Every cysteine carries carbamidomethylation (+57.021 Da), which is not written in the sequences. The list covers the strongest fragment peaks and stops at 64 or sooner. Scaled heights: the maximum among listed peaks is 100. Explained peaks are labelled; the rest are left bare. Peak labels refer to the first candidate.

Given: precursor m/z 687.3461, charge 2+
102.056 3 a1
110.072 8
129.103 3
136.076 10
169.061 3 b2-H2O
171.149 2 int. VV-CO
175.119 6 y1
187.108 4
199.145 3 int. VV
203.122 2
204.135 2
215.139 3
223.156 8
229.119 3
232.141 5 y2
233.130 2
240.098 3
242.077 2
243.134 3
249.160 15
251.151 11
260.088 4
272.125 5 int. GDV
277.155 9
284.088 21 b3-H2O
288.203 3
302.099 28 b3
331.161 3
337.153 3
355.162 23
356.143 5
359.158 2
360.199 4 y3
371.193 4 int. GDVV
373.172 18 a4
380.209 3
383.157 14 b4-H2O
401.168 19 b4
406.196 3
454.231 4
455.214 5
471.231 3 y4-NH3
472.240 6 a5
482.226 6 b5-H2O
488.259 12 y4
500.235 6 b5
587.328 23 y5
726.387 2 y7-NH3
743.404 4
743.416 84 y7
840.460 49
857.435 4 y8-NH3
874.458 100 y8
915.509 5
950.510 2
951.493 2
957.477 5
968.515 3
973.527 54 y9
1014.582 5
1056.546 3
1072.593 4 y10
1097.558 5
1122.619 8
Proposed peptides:
- EGDVVMGVVQQGR, 99%
Modifications: none
Calculated mass: 1372.6769 Da
Intensity explained: 65%
Protein's organism: Streptomyces rimosus
Measured neutral mass: 1372.678 Da
Residues whose order the peaks leave open: E1-D3, G7-V8

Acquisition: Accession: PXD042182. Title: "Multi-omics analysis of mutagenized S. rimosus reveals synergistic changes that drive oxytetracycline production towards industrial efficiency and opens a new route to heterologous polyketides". Origin (species): Streptomyces rimosus subsp. rimosus. Conditions of this sample: material: cells. The proteins had been digested by trypsin. Data acquired on Q Exactive HF. Fragment peaks have been charge-reduced to 1+ wherever their charge could be determined.